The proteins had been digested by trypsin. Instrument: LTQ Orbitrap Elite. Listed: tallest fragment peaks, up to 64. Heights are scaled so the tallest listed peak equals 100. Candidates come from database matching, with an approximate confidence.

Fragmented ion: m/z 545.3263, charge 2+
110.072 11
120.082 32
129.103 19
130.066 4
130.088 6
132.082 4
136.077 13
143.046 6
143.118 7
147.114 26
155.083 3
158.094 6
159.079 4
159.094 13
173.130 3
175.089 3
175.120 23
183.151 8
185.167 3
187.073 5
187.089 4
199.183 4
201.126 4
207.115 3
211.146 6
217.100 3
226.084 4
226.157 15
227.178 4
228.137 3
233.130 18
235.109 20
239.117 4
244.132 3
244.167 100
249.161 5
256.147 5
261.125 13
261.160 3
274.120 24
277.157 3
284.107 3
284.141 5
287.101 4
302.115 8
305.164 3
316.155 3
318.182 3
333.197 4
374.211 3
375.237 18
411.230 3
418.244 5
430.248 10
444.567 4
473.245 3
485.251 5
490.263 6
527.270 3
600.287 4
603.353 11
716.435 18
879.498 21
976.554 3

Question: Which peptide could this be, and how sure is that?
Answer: LPYLLDSIR
Probability correct: 0.99

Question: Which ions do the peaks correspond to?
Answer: 136.077 Imm-Y; 158.094 y1-NH3+; 175.120 y1+; 183.151 a2+; 211.146 b2+; 316.155 int(LDS); 374.211 b3+; 375.237 y3+; 490.263 y4+; 603.353 y5+; 716.435 y6+; 879.498 y7+; 976.554 y8+